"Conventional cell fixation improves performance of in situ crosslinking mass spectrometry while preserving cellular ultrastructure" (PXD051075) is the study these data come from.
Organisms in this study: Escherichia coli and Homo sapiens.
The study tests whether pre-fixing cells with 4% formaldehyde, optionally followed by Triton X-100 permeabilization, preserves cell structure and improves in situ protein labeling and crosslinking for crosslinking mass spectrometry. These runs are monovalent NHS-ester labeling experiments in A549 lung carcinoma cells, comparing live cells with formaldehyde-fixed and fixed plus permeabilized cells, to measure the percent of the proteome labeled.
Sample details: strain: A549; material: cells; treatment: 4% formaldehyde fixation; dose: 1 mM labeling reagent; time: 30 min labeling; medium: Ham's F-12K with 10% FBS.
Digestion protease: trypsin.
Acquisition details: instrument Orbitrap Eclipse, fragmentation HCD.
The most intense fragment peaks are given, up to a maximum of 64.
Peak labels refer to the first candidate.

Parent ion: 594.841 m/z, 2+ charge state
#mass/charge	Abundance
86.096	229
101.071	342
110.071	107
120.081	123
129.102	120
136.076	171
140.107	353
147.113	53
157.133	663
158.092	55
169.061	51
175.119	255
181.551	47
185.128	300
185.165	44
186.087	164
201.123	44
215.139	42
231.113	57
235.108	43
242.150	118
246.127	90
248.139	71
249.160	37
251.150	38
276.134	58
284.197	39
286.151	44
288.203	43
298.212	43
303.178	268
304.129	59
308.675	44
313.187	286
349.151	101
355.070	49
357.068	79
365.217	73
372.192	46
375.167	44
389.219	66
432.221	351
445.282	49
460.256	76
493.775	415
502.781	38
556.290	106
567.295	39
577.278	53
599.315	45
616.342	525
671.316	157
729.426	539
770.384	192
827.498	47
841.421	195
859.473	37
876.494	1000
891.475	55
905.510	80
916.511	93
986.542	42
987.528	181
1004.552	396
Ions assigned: 876.494 y6+; 157.133 a2+; 729.426 y5+; 616.342 y4+; 493.775 y7-H2O++; 1004.552 y7+; 432.221 y3+; 101.071 imm Q; 185.128 b2+; 313.187 b3+; 303.178 y2+; 175.119 y1+; 86.096 imm L/I; 987.528 y7-NH3+; 120.081 imm F; 242.150 int(LQ); 460.256 b4+; 365.217 y5++; 248.139 int(QF-CO); 389.219 int(LQF); 276.134 int(QF); 158.092 y1-NH3+; 445.282 int(FLK[Propionyl]); 599.315 y4-NH3+; 308.675 y4++; 286.151 y2-NH3+; 298.212 int(LK[Propionyl]); 986.542 y7-H2O+; 502.781 y7++; 859.473 y6-NH3+
Rank 1: ALQFLK[Propionyl]EQR
Assignment confidence: 0.90
PTMs: propionylation on K6
Matched intensity: 70%
Cleavages seen: 7 of 8
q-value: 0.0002
Measured neutral mass: 1187.667 Da
Order not shown by the fragments: A1-L2